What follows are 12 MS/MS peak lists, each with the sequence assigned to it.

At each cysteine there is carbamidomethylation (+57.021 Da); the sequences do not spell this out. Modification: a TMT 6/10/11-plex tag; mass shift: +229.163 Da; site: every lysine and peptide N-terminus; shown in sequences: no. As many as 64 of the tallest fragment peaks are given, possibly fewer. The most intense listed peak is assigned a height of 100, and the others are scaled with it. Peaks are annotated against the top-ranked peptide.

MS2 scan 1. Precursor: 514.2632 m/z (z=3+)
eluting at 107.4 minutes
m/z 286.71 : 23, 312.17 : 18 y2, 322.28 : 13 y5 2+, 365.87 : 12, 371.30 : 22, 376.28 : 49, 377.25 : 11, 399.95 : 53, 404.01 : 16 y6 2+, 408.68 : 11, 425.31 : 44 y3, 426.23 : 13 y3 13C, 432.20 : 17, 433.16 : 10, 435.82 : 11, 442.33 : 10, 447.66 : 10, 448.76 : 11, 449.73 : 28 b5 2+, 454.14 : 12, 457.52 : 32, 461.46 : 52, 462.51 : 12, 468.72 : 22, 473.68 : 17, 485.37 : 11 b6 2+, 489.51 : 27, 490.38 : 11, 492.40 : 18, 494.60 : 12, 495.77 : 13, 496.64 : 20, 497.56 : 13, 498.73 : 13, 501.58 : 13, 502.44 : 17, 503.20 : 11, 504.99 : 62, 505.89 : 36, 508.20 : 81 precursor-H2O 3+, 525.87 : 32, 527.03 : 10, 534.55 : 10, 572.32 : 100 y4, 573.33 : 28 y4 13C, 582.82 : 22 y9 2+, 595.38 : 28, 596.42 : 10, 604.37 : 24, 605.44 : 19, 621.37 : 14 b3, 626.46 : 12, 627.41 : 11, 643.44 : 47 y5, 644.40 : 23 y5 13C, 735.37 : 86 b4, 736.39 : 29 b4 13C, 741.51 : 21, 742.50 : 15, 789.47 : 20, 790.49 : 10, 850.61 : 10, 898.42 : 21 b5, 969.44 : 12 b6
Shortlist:
1. FDENYAFLHR (0.99)

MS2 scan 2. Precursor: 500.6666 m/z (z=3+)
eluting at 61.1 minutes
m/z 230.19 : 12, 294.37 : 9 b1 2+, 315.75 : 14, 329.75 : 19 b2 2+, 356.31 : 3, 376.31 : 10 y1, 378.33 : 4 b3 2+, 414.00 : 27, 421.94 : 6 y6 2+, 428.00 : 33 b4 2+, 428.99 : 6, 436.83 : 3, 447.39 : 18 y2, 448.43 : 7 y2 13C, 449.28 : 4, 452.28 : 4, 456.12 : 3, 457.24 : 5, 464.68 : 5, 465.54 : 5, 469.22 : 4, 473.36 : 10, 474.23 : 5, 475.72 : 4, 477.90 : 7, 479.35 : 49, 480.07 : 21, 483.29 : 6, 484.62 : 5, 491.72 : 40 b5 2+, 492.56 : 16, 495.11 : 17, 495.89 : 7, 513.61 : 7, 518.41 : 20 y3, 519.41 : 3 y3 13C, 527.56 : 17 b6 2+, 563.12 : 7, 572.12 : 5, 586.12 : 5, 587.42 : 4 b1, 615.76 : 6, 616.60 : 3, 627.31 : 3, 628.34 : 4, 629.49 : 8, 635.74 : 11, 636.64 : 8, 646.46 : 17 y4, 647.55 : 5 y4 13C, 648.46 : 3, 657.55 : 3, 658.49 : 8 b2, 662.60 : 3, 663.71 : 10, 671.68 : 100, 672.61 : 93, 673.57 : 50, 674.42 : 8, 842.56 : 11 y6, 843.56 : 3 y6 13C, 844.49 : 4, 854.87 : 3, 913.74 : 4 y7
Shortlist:
1. KAPVQAAK (0.99)

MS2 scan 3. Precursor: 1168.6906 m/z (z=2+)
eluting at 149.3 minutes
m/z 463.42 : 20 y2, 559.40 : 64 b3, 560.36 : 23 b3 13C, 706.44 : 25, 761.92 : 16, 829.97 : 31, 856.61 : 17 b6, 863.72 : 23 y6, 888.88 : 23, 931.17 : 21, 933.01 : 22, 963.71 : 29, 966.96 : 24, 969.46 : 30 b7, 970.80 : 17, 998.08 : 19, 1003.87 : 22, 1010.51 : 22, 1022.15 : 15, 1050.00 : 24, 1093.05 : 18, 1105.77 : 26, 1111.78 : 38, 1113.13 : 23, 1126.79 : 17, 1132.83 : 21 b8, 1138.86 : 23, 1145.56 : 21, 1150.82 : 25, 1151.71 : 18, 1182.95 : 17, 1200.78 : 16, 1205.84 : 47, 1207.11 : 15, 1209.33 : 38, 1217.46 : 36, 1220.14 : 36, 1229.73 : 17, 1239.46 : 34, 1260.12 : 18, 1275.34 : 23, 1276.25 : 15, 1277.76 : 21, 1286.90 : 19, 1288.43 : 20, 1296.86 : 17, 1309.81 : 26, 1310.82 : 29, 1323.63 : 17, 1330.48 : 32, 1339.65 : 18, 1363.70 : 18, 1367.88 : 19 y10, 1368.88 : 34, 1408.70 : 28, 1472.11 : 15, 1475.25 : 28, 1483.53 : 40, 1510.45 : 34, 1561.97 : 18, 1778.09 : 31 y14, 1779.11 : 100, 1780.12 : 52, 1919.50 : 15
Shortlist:
1. LTDPSLLYLEVSTLVSK (0.90)

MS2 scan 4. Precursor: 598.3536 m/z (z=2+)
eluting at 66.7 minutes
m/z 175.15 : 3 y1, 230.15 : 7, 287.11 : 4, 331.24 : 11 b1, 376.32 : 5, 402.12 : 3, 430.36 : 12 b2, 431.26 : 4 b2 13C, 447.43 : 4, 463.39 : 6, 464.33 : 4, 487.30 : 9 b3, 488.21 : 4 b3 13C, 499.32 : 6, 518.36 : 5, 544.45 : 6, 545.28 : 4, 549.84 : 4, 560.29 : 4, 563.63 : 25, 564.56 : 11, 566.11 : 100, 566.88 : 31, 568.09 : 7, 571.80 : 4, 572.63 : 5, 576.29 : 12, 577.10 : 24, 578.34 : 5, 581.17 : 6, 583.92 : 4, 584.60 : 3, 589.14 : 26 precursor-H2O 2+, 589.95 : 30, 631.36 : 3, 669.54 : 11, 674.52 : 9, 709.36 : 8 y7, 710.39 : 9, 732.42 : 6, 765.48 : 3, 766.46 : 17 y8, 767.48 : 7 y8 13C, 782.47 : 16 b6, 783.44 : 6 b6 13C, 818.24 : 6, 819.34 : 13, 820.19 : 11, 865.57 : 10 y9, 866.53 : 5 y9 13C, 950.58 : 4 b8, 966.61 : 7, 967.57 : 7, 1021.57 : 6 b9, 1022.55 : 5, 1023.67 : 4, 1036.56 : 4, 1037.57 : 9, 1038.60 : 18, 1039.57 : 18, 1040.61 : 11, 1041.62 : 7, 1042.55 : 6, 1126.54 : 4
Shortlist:
1. TVGPPTPAAR (0.99)

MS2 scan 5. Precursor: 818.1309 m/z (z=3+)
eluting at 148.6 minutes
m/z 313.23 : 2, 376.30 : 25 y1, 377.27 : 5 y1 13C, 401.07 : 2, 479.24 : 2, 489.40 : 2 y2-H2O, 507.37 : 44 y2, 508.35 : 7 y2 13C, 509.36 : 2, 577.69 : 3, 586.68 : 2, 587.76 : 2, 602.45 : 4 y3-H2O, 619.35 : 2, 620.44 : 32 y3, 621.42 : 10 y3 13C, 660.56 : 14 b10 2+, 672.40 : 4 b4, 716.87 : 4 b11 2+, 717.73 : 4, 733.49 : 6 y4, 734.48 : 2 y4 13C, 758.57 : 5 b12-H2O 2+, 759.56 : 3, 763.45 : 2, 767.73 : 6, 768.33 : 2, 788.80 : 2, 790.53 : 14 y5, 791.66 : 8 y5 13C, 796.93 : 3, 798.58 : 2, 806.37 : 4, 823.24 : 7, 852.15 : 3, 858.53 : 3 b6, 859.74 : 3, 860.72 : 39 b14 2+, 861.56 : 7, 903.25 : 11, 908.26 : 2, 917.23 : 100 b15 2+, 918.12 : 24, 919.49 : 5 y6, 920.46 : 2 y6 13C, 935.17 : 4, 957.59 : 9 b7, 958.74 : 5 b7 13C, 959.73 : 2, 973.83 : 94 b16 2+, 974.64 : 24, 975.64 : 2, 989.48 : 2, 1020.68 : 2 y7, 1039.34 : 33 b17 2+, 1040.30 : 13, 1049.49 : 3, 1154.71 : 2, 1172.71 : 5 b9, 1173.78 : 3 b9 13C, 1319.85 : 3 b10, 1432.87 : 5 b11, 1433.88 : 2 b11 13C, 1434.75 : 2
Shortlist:
1. ITDIGEVSQFLTEGIIMK (0.99)

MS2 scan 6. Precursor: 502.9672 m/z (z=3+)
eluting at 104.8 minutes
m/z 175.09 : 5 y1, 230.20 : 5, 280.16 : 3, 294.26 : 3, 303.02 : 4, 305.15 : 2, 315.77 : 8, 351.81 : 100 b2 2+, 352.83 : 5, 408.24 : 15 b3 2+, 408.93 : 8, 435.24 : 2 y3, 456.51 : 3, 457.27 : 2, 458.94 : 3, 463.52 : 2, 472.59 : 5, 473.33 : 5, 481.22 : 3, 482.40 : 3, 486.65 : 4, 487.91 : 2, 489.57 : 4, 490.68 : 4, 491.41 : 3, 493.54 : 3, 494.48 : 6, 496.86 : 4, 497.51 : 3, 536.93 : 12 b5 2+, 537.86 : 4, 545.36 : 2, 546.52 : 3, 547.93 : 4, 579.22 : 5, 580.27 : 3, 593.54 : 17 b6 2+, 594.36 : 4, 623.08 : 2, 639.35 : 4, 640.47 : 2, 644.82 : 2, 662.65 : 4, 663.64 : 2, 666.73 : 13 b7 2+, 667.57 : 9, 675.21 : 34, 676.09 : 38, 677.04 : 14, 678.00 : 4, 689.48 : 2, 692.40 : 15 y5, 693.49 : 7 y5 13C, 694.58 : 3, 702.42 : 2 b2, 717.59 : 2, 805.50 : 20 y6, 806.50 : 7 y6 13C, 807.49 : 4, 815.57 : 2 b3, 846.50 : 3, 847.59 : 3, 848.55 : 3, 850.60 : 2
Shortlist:
1. KDIPCIFR (0.99)

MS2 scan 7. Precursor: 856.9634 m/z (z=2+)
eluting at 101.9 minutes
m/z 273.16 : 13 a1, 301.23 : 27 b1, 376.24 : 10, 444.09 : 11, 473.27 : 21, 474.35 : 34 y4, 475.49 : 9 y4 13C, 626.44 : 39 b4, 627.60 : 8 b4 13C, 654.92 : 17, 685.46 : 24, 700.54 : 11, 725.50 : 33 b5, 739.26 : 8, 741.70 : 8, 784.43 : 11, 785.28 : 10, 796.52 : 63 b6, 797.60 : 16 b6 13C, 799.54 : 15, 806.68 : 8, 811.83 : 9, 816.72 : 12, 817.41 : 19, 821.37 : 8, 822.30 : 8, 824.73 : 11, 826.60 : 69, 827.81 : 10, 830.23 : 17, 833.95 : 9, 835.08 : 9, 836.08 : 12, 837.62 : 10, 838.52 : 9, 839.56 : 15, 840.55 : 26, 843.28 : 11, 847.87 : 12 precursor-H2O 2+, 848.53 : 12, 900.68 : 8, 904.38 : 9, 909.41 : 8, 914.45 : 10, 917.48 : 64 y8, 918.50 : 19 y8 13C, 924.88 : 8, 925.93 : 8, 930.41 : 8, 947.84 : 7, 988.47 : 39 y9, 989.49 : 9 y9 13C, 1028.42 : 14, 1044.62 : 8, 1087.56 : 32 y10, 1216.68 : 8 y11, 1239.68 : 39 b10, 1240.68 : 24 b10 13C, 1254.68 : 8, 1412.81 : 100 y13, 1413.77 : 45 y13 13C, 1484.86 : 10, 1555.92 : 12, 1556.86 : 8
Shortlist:
1. APVEVAPCADVVTR (0.90)

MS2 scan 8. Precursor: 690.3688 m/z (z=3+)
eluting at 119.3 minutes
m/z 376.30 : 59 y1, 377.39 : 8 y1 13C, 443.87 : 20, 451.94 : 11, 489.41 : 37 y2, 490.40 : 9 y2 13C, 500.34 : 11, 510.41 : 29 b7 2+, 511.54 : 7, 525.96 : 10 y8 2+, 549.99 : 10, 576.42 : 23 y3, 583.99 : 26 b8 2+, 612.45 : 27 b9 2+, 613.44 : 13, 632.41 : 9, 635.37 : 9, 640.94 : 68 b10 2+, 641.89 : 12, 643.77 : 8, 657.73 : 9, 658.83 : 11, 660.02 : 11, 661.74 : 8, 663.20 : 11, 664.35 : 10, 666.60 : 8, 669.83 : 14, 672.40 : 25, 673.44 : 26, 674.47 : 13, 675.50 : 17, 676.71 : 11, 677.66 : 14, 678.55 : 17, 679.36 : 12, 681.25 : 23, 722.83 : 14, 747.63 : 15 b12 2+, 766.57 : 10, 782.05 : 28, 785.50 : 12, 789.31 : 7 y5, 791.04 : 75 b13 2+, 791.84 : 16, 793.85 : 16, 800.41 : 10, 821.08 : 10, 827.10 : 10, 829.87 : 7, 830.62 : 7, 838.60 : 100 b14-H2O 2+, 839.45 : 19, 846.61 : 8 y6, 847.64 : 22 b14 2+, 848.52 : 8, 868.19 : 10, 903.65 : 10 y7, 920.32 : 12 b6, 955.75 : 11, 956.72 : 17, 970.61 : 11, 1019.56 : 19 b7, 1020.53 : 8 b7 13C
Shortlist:
1. CPSCSVVFGGVNSIK (0.99)

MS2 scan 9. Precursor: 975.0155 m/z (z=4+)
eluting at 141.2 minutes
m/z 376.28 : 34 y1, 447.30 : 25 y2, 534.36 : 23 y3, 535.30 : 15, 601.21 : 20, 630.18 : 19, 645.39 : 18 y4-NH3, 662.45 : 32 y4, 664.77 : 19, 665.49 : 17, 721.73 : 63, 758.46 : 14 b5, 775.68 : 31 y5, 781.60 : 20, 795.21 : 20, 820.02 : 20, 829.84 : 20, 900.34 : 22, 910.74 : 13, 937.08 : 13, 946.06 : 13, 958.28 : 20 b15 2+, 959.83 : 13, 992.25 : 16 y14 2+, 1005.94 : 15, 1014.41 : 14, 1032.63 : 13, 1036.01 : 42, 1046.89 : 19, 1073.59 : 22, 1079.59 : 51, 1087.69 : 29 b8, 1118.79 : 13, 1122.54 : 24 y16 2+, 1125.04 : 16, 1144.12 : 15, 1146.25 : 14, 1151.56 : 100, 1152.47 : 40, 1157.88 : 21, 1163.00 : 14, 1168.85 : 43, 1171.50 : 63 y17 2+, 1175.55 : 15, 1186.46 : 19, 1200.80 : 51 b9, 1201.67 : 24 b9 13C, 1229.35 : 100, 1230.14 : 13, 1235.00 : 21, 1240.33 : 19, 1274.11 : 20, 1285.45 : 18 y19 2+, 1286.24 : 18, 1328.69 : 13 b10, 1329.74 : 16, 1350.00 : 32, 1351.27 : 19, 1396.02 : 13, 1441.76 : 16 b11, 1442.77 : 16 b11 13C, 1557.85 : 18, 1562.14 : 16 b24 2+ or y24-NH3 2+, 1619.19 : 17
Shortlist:
1. DDVAQTDLLQIDPNFGSKEDFDSLLQSAK (0.99)

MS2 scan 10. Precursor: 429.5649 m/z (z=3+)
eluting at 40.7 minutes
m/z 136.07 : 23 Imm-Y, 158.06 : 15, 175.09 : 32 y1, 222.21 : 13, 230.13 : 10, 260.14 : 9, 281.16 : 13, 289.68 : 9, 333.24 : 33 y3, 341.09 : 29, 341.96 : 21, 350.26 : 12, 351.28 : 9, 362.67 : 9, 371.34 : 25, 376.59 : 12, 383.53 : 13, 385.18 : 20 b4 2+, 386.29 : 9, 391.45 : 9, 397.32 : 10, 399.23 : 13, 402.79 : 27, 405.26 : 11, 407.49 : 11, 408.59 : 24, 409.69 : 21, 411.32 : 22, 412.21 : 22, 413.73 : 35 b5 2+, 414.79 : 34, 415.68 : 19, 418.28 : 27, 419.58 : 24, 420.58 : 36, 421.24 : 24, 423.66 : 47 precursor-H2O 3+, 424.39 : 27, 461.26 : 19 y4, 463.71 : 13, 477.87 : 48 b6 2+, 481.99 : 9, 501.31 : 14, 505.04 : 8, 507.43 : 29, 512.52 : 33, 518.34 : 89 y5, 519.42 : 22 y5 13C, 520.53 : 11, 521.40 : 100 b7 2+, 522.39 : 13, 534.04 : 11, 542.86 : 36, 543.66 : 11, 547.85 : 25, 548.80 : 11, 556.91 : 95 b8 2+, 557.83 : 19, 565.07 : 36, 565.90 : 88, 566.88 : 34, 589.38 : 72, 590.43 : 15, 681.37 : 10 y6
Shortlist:
1. RGYYGQSAR (0.99)

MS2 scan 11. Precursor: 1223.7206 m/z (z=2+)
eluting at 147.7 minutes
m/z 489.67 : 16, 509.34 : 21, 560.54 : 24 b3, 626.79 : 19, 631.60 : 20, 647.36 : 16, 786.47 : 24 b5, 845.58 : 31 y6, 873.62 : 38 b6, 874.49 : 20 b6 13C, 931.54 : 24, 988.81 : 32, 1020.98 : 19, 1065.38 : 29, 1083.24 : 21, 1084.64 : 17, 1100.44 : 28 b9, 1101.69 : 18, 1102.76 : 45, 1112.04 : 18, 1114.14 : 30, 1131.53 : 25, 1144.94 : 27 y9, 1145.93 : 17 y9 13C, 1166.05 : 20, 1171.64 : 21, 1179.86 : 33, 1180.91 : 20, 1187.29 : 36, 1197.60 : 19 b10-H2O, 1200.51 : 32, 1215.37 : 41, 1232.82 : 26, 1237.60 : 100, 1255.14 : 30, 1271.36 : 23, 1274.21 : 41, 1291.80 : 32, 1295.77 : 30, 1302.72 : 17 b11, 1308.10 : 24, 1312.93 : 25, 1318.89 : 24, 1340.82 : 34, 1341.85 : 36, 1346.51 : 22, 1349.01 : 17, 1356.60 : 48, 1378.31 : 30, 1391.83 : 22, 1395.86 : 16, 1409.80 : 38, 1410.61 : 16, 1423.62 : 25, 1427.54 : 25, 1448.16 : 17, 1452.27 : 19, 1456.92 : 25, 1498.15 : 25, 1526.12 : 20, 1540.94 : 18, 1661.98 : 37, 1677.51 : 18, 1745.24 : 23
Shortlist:
1. IGCLLSGGLDSSLVAATLLK (0.90)

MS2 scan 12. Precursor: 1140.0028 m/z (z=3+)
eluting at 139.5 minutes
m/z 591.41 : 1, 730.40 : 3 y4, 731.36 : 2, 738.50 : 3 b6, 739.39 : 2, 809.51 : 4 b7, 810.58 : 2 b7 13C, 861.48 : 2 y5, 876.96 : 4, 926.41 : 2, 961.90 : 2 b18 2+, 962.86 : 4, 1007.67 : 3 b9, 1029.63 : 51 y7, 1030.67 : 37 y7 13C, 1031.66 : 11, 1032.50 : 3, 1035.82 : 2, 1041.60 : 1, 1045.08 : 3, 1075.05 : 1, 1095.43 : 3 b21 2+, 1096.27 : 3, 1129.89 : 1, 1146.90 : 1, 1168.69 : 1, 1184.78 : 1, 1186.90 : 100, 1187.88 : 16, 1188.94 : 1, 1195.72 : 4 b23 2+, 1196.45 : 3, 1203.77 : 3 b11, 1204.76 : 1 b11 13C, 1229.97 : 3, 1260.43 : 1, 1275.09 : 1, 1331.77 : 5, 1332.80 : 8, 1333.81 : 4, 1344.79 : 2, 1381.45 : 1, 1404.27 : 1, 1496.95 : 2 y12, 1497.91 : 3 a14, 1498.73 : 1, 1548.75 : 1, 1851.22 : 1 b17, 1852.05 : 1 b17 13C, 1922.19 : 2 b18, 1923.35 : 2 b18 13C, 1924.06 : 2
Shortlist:
1. APAVAVAPTPVQPPIIVAPVATVPAMPQEK (0.90)

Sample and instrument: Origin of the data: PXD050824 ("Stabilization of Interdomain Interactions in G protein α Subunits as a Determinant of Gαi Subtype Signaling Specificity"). Source organism: Homo sapiens. Proximity-labeling proteomics compared the interaction partners of the closely related G protein subunits Gαi1 and Gαi2 to explain why Gαi1 engages targets such as PDZ-RhoGEF more strongly. Labeled proteins were digested on bead, multiplexed with TMT 11-plex and fractionated, so each run mixes all conditions. The digestion used trypsin. Acquisition: CID on Orbitrap Fusion. MS2 resolution: low (0.5 m/z tolerance).